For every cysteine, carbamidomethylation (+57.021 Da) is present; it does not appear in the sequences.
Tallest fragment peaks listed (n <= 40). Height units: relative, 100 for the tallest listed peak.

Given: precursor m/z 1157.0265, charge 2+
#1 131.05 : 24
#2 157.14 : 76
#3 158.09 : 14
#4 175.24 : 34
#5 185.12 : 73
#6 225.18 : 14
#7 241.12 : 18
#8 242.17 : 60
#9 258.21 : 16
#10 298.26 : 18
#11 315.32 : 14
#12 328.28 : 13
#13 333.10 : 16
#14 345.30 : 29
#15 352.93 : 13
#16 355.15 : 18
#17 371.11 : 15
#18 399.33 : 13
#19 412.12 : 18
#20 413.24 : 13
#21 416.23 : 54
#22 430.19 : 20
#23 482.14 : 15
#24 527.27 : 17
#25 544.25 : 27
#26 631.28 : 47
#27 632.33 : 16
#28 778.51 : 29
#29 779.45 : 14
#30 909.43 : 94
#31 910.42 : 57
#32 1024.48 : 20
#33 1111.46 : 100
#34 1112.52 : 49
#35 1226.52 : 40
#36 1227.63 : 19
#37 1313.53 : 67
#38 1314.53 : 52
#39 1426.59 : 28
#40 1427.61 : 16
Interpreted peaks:
ion	m/z
y1 +R	175.24
y3 +GL	345.30
y4 +A	416.23
y5 +Q	544.25
y6 +S	631.28
y7 +F	778.51
y8 +M	909.43
y9 +D	1024.48
y10 +S	1111.46
y11 +D	1226.52
y12 +S	1313.53
y13 +L	1426.59
b2 +AI	185.12
b3 +L	298.26
a2	157.14
a5 or y5-NH3	527.27
y6 iso1	632.33
y7 iso1	779.45
y8 iso1	910.42
y10 iso1	1112.52
y11 iso1	1227.63
y12 iso1	1314.53
y13 iso1	1427.61
Peptide: AILQEN[Deamidated]GCLSDSDMFSQAGLR, tentative
Neutral mass: 2312.038 Da

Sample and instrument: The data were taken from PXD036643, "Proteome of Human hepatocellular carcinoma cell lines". In terms of species, the sample is from Homo sapiens. Proteins were digested with trypsin. Instrument used: Q Exactive HF. Fragmentation used: HCD. Fragments were measured at unit resolution, so match them within 0.5 m/z.